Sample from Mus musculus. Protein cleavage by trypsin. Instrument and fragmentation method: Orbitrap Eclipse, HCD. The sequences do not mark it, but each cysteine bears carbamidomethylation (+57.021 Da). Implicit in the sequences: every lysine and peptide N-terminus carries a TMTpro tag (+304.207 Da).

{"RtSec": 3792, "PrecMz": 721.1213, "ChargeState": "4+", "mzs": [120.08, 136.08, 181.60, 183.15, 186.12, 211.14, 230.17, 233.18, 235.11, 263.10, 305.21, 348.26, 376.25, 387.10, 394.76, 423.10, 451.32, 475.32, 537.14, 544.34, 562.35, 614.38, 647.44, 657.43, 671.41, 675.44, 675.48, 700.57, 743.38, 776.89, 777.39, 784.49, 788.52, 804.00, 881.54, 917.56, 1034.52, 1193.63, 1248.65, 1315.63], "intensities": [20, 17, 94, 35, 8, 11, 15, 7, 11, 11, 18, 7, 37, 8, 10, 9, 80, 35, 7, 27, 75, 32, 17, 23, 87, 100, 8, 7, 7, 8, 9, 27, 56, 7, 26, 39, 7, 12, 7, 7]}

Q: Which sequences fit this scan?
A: AVSIIECDM(ox)NVDFDAPLGYK
Confidence in the match: firm

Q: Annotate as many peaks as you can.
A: 451.32 y1, 614.38 y2, 671.41 y3, 784.49 y4, 881.54 y5, 376.25 b1, 475.32 b2, 562.35 b3, 675.44 b4, 788.52 b5, 917.56 b6, 544.34 b3-18, 657.43 b4-18, 348.26 a1, 647.44 a4, 183.15 PL-28 internal, 211.14 PL internal, 235.11 DF-28 internal, 263.10 DF internal, 423.10 CDM(ox) internal, 537.14 CDM(ox)N internal, 120.08 imm. F, 136.08 imm. Y, 305.21 whole tag

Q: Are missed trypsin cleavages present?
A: Missed sites: 0.

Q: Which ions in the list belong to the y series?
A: y1, y2, y3, y4 and y5.